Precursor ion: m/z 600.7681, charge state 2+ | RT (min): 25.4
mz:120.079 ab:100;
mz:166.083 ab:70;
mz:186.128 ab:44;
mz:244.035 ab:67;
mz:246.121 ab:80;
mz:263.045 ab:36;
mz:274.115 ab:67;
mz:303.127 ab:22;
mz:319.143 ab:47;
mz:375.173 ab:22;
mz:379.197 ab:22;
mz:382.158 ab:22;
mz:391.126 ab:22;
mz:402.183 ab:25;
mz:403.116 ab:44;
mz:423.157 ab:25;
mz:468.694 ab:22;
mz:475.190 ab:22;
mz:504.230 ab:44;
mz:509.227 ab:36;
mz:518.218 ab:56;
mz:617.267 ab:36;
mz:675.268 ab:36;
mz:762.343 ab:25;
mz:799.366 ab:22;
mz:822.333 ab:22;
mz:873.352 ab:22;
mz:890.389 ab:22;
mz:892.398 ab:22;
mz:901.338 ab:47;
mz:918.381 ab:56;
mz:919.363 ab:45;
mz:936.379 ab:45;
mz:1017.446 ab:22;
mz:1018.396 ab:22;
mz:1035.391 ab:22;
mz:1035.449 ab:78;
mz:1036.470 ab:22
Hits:
1) SWQESGFNVF (0.99)
Modified residues: none | Formula: C56H73N13O17 | Precursor mass error: -2.6 ppm | Share of listed intensity explained: 42% | Bonds covered: 6 of 9 | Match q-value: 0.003 | Cleavage: one end was not made by the enzyme | Stretches of unproven order: S1-W2, E4-G6
Annotation: 120.08 (immonium F), 246.12 (a2), 1035.45 (b9), 274.12 (b2), 918.38 (b8-H2O), 919.36 (b8-NH3), 936.38 (b8), 675.27 (b6), 402.18 (b3), 1017.45 (b9-H2O), 379.20 (y3), 799.37 (y7), 822.33 (b7)

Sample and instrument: Protease: trypsin. Instrument: TripleTOF 5600.